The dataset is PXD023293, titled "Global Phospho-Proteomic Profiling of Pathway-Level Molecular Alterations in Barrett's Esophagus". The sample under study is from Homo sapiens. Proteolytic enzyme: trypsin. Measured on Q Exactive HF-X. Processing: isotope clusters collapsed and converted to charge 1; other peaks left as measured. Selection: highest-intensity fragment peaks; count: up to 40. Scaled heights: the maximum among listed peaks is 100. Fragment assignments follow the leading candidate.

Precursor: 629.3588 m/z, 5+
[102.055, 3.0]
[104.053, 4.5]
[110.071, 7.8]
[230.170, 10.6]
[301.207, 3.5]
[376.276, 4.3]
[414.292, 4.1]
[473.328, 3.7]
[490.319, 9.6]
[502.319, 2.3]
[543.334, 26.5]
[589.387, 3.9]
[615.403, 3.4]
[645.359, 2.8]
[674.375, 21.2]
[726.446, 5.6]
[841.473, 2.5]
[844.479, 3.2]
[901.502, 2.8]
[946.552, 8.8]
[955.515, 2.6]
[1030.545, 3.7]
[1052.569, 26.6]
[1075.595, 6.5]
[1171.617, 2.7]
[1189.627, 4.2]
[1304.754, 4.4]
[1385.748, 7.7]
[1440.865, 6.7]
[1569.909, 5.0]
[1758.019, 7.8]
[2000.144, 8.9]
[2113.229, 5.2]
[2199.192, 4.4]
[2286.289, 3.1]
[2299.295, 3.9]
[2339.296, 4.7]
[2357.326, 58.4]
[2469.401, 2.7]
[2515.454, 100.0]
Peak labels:
376.276,y1 +K(tmt)
490.319,y2 +N
589.387,y3 +V
726.446,y4 +H
841.473,y5 +D
955.515,y6 +N
1052.569,y7 +P
1189.627,y8 +H
1385.748,y10 +PV
2000.144,y14
2113.229,y15 +L
2299.295,y17 +GE
2469.401,y19 +LG
301.207,b1 +(tmt)-A
414.292,b2 +I
543.334,b3 +E
674.375,b4 +M
844.479,b6 +LG
901.502,b7 +G
1030.545,b8 +E
1758.019,b13
1171.617,y8-H2O
2339.296,y18-NH3
502.319,GSK(tmt) internal
615.403,LGSK(tmt) internal
102.055,immonium E
104.053,immonium M
110.071,immonium H
230.170,intact tag
Peptide candidates: {"(tmt)-AIEMLGGELGSK(tmt)IPVHPNDHVNK(tmt)": "firm"}
Monoisotopic mass: 3141.7577 Da
Precursor mass error: -0.0 ppm
Intensity explained: 49%
Bond coverage: 17 of 22
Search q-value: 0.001
Organism: Homo sapiens
Order not shown by the fragments: L5-G6, G10-I13, P14-V15